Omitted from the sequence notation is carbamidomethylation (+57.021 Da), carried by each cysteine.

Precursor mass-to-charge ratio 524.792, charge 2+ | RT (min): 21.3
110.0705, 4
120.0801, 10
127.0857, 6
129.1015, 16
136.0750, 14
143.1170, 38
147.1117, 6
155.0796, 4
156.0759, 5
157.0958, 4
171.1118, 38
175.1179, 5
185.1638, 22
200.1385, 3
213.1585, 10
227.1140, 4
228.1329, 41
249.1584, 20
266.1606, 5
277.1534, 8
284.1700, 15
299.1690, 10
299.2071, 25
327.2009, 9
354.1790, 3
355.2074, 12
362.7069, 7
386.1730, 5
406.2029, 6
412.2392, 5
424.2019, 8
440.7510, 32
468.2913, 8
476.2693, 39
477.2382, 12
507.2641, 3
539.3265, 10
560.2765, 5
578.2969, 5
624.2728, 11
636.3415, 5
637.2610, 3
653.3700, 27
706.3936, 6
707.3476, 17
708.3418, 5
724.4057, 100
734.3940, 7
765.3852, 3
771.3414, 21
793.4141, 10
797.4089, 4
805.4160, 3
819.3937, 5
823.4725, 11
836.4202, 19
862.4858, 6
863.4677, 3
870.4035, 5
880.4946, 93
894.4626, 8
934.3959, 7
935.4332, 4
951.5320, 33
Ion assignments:
F immonium 120.0801
y1-H2O 129.1015
y1 147.1117
a2 185.1638
b2 213.1585
y5 636.3415
y6 765.3852
y7-NH3 819.3937
y7 836.4202
Leading candidate: LVAENK[Carbamyl]FGK (possible, 40%); or something unlisted (possible, 60%)

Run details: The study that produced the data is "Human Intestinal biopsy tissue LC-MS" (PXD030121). Biological source: Homo sapiens. Sample details: material: colon biopsy tissue; clinical group: severe ulcerative colitis; treatment: none (no infliximab history). Protein cleavage by trypsin. MS instrument: Orbitrap Exploris 480 | fragmentation: HCD.